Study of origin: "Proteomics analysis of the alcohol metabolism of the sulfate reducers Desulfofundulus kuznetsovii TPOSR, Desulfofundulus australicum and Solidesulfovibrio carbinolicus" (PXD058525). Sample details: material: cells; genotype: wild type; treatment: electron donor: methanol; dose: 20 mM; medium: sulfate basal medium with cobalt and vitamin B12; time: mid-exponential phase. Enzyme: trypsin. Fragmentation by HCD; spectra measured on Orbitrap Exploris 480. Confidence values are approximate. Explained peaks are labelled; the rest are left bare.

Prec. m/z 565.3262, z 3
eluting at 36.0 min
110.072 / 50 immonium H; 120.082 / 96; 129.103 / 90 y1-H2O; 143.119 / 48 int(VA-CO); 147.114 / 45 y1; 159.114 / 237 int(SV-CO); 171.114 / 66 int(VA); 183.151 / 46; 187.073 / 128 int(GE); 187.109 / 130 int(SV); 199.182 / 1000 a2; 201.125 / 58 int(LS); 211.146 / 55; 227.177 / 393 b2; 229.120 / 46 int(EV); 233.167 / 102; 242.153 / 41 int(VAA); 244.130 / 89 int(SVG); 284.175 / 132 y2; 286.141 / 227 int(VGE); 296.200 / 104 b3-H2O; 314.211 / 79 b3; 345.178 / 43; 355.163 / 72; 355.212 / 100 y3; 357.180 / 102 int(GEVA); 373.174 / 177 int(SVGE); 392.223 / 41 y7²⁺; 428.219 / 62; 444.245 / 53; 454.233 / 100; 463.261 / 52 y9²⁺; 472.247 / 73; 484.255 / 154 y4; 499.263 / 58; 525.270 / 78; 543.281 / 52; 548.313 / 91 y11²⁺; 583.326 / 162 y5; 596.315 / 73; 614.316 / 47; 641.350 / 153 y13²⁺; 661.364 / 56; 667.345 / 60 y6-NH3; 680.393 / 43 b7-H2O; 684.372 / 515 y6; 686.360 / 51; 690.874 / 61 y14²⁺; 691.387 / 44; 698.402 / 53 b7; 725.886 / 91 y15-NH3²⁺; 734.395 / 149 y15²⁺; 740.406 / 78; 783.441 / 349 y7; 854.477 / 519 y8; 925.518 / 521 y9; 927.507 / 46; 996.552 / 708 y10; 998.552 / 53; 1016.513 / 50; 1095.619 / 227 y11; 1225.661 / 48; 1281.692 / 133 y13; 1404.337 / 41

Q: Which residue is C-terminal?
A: Lysine (K)

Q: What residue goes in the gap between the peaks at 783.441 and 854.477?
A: The gap equals 71.036 and corresponds to alanine (A), which has a residue mass of 71.037.

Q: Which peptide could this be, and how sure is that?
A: ILSVGEVAAAVTVEAHK
Conf.: confident

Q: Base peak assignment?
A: The annotation at m/z 199.182 is a2, which stands for the first 2 residues (IL), charge 1+, minus CO.

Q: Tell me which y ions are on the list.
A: y1, y2, y3, y4, y5, y6, y7, y8, y9, y10, y11, y13, y14 and y15.